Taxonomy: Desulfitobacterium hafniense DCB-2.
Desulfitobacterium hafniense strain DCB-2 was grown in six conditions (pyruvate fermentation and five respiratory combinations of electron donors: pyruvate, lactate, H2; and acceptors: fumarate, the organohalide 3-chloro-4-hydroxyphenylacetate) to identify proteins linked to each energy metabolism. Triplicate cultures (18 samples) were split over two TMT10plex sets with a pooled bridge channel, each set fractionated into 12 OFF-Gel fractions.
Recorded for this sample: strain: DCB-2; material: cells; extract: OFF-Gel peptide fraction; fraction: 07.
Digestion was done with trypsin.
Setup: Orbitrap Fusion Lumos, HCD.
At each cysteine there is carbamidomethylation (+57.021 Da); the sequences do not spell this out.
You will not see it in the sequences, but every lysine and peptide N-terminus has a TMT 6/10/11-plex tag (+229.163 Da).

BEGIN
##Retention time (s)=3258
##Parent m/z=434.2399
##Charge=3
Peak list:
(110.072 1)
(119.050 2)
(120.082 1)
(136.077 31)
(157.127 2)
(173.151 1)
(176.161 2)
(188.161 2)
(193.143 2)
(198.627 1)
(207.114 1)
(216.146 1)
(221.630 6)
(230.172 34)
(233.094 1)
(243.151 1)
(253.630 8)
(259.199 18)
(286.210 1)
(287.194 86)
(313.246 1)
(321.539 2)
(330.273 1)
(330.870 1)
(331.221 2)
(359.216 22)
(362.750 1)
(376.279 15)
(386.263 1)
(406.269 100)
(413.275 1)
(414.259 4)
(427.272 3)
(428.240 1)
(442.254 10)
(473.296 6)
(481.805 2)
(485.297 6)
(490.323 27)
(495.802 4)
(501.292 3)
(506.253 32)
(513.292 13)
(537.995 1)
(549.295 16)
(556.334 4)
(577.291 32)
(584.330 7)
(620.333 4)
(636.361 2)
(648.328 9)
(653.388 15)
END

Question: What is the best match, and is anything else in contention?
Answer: EM[+15.9949]AAYNK
How sure: 99%
Could also be: none

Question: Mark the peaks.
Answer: 230.17 -> whole tag | 506.25 -> b2 | 577.29 -> b3 | 136.08 -> immonium Y | 490.32 -> y2 | 359.22 -> b1 | 549.30 -> a3 | 653.39 -> y3 | 376.28 -> y1 | 513.29 -> b3-CH4SO | 442.25 -> b2-CH4SO | 648.33 -> b4 | 584.33 -> b4-CH4SO | 473.30 -> y2-NH3 | 620.33 -> a4 | 331.22 -> a1 | 636.36 -> y3-NH3 | 428.24 -> precursor-H2O+++

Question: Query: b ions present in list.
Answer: b1, b2, b3 and b4.

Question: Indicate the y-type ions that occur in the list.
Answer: y1, y2 and y3.